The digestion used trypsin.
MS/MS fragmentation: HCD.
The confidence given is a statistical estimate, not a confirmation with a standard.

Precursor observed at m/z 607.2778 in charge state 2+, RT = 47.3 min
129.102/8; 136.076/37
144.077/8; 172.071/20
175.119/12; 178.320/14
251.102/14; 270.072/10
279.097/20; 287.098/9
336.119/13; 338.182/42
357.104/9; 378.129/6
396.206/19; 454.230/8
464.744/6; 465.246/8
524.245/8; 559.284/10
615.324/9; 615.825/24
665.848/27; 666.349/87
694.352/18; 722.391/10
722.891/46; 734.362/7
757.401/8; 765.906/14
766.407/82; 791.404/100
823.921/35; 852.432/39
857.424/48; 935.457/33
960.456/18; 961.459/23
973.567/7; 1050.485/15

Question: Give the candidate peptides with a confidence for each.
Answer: {"YDGSPGLADYR": 0.99}

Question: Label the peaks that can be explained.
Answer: immonium Y at 136.076, y1 at 175.119, a2 at 251.102, b2 at 279.097, b3 at 336.119, y2 at 338.182, y7++ at 396.206, internal-PGLAD at 454.230, y4 at 524.245, y6 at 694.352, y7 at 791.404, y9 at 935.457, y10 at 1050.485

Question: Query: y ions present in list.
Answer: y1, y2, y4, y6, y7, y9 and y10.

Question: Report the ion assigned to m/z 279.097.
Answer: The peak at m/z 279.097 comes from b2, that is, the first 2 residues (YD), charge 1+.

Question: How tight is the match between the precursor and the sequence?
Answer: m/z calculated: 607.2778. Resulting error: -0.1 ppm.

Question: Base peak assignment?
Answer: The annotation at m/z 791.404 is y7, which stands for the last 7 residues (PGLADYR), charge 1+.